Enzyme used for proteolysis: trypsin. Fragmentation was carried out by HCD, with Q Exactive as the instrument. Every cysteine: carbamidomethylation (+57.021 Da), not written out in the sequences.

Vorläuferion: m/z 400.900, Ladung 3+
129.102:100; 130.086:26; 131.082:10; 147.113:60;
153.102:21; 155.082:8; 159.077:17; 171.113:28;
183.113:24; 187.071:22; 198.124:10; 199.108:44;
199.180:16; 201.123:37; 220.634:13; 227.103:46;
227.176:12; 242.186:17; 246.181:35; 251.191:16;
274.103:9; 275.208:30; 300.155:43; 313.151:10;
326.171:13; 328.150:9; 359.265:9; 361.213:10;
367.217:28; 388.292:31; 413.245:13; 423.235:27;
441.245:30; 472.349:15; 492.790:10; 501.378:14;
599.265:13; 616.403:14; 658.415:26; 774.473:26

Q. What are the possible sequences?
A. TPEVSADLLKK
Match confidence: almost certain

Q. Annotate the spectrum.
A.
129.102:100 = y1-H2O; 130.086:26 = y1-NH3; 131.082:10 = n/a; 147.113:60 = y1;
153.102:21 = n/a; 155.082:8 = n/a; 159.077:17 = n/a; 171.113:28 = a2;
183.113:24 = n/a; 187.071:22 = n/a; 198.124:10 = n/a; 199.108:44 = b2;
199.180:16 = n/a; 201.123:37 = n/a; 220.634:13 = n/a; 227.103:46 = n/a;
227.176:12 = n/a; 242.186:17 = n/a; 246.181:35 = n/a; 251.191:16 = y4²⁺;
274.103:9 = int(SAD); 275.208:30 = y2; 300.155:43 = a3; 313.151:10 = n/a;
326.171:13 = int(PEV); 328.150:9 = b3; 359.265:9 = n/a; 361.213:10 = n/a;
367.217:28 = y10³⁺; 388.292:31 = y3; 413.245:13 = n/a; 423.235:27 = n/a;
441.245:30 = n/a; 472.349:15 = n/a; 492.790:10 = y9-H2O²⁺; 501.378:14 = y4;
599.265:13 = int(PEVSAD); 616.403:14 = y5; 658.415:26 = n/a; 774.473:26 = y7